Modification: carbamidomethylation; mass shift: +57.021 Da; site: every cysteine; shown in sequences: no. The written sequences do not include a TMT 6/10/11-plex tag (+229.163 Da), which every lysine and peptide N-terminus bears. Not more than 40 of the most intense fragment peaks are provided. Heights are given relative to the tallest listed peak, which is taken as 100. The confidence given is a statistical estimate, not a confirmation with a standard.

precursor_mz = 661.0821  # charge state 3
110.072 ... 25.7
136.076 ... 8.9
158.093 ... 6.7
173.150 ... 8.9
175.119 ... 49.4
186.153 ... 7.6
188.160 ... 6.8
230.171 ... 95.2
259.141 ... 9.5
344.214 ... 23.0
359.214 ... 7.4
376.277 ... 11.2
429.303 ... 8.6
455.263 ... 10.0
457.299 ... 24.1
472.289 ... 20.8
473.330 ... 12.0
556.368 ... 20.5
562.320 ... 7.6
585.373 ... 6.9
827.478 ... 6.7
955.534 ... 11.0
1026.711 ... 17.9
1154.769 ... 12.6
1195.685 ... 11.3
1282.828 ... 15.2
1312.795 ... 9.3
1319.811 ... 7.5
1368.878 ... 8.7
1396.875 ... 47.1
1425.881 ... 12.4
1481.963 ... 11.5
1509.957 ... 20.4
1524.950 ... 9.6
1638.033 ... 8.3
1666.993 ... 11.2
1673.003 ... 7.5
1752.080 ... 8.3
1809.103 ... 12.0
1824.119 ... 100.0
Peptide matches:
1. NLVLKQQNLPVTR (near certain, 99%)
Chemical formula: C83[13C]8H159N23[15N]2O23
Theoretical neutral mass: 1980.2250 Da
Bonds covered: 10 of 12
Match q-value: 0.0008
Protein: Sec1 family domain-containing protein 1 (SCFD1, Q8WVM8)
Protein positions: 537-549
Species: Homo sapiens
Measured neutral mass: 1980.224 Da
Residues the ladder does not order: P10-T12
Assigned peaks: 158.093 = y1-NH3 | 175.119 = y1 | 230.171 = cleaved tag | 259.141 = y2-NH3 | 344.214 = b1 | 429.303 = a2 | 455.263 = y4-NH3 | 457.299 = b2 | 472.289 = y4 | 556.368 = b3 | 585.373 = y5 | 827.478 = y7 | 955.534 = y8 | 1026.711 = b5 | 1154.769 = b6 | 1282.828 = b7 | 1312.795 = y9 | 1368.878 = a8 | 1396.875 = b8 | 1425.881 = y10 | 1481.963 = a9 | 1509.957 = b9 | 1524.950 = y11 | 1638.033 = y12

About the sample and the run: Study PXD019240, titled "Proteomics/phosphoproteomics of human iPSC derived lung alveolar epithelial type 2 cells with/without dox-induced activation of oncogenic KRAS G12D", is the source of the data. Sample organism: Homo sapiens. Sample details: strain: iPSC line with NKX2-1 GFP and SFTPC tdTomato reporters; material: iPSC-derived alveolar epithelial type 2 cells; genotype: doxycycline-inducible KRAS G12D in AAVS1; extract: whole proteome; tmt mix: doxycycline vs vehicle. For digestion, trypsin was used. Acquisition was done on Q Exactive HF-X. Fragment peaks have been charge-reduced to 1+ wherever their charge could be determined.